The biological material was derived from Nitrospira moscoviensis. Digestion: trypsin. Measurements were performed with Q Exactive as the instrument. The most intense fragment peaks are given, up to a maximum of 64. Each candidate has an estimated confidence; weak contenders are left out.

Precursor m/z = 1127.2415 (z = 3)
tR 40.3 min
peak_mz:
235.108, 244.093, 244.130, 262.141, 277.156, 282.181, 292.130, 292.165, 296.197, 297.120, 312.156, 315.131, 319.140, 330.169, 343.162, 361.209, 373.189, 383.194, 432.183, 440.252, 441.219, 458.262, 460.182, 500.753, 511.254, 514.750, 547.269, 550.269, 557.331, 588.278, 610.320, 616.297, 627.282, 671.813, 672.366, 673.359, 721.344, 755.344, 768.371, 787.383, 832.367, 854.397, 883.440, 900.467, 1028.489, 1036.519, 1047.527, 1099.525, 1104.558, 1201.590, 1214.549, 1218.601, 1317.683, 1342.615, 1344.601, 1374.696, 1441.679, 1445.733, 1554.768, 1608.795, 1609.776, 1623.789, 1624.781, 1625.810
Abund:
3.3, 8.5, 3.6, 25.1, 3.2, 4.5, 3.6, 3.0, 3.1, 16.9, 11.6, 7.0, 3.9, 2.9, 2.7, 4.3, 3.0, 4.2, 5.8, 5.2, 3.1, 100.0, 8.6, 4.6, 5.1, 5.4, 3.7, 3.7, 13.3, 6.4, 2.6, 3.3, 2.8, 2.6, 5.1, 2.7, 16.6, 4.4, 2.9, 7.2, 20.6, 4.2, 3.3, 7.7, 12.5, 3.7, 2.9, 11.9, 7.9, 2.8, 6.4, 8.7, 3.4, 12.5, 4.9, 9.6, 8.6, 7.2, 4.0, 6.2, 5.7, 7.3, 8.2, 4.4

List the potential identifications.
QGQYKPM(ox)PVADQVLSIYAGVNGFLDDVPVDK
Estimated confidence: 99%

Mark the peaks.
m/z 458.262: y4
m/z 262.141: y2
m/z 832.367: b7-NH3
m/z 297.120: b3-NH3
m/z 721.344: b13-NH3++
m/z 557.331: y5
m/z 1028.489: b9-NH3
m/z 1342.615: b12-NH3
m/z 1099.525: b10-NH3
m/z 312.156: internal DVP
m/z 1374.696: y13
m/z 1218.601: y11
m/z 1441.679: b13-NH3
m/z 460.182: b4-NH3
m/z 244.093: internal DQ
m/z 1104.558: y10
m/z 900.467: y8
m/z 787.383: y7
m/z 1445.733: y14
m/z 315.131: internal ADQ
m/z 588.278: b5-NH3
m/z 1214.549: b11-NH3
m/z 1608.795: y15
m/z 514.750: b9-NH3++
m/z 440.252: y4-H2O
m/z 511.254: internal PVADQ
m/z 672.366: y6
m/z 361.209: y3
m/z 383.194: internal PVAD
m/z 1554.768: b14-NH3
m/z 319.140: internal NGF
m/z 550.269: b10-NH3++
m/z 244.130: y2-H2O
m/z 292.130: internal QY
m/z 1317.683: y12
m/z 235.108: internal YA
m/z 616.297: b11++
m/z 883.440: y8-NH3
m/z 277.156: internal IY
m/z 296.197: internal VPV
m/z 441.219: internal PM(ox)PV
m/z 292.165: internal YK
m/z 373.189: internal KPM(ox)
m/z 1047.527: y9
m/z 1201.590: y11-NH3
m/z 627.282: internal PM(ox)PVAD
m/z 343.162: internal DQV
m/z 671.813: b12-NH3++
m/z 610.320: internal PVADQV

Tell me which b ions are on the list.
b11.

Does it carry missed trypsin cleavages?
There are none.

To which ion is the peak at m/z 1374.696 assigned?
The peak at m/z 1374.696 is the ion y13, which here means the last 13 residues (GVNGFLDDVPVDK), charge 1+.